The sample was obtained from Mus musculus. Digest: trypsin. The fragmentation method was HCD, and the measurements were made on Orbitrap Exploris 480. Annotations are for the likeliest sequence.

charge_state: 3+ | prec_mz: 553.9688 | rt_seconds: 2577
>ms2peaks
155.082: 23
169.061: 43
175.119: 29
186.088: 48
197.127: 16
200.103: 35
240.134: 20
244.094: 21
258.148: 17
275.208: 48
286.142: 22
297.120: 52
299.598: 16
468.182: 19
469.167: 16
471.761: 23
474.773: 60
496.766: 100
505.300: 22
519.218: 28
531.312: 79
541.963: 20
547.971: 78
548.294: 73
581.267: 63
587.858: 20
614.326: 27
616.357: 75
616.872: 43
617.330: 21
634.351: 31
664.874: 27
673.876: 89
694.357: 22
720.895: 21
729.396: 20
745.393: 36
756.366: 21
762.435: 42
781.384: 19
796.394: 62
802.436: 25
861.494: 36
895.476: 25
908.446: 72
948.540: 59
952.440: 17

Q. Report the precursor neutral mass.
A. Multiplying (m/z − 1.00728) by 3 gives a neutral mass of 1658.885 Da.

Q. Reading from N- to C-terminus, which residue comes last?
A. Lysine, K.

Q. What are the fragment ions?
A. {"b2-NH3+": 169.061, "b2+": 186.088, "int(KE-H2O)": 240.134, "int(QD)": 244.094, "int(KE)": 258.148, "y2+": 275.208, "int(DGL)": 286.142, "b3-NH3+": 297.120, "b5-H2O+": 468.182, "b5-NH3+": 469.167, "y8++": 474.773, "y4+": 505.300, "y9++": 531.312, "prec-H2O+++": 547.971, "prec-NH3+++": 548.294, "b6-H2O+": 581.267, "y10++": 587.858, "y11++": 616.357, "y5+": 634.351, "y12-H2O++": 664.874, "y12++": 673.876, "b7-H2O+": 694.357, "y13-NH3++": 729.396, "y6+": 762.435, "b8-H2O+": 781.384, "y7+": 861.494, "y8+": 948.540}

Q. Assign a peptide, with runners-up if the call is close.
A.
* QGQDGLLSVKETEKK | 99%

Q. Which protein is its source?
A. Endoplasmic reticulum resident protein 29 (Erp29, P57759), residues 185 to 199.

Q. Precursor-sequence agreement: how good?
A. theoretical_mz=553.9686; error=+0.4 ppm.

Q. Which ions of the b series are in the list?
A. b2.